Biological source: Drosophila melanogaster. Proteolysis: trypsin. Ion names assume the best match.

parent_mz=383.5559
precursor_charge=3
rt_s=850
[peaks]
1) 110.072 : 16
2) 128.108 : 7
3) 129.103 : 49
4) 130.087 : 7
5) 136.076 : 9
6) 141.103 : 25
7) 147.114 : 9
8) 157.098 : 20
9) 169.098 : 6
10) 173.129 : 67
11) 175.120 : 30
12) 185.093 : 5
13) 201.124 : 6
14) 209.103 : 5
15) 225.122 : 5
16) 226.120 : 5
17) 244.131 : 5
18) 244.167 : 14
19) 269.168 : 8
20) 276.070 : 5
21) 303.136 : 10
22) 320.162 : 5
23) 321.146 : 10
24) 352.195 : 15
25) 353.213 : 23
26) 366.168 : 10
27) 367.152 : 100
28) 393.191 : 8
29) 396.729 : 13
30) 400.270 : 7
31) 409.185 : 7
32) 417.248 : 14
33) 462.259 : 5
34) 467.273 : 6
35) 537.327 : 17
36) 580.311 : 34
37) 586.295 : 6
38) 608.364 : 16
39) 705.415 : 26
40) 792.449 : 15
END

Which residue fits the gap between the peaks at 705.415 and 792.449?
Gap of 87.034 observed, consistent with residue mass 87.032 for serine (S).

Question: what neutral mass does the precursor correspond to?
Computed: 1147.646 Da. Method: (m/z − 1.00728) × 3.

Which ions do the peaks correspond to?
147.11 → y1
244.17 → y2
400.27 → y3
537.33 → y4
269.17 → y4^2
608.36 → y5
705.42 → y6
353.21 → y6^2
792.45 → y7
396.73 → y7^2
201.12 → b2
129.10 → y1-H2O
130.09 → y1-NH3
173.13 → a2
226.12 → int GVS-H2O
244.13 → int GVS
393.19 → int SPAH
462.26 → int PAHR
110.07 → H immonium

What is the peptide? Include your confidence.
TVGVSPAHRPK, 0.99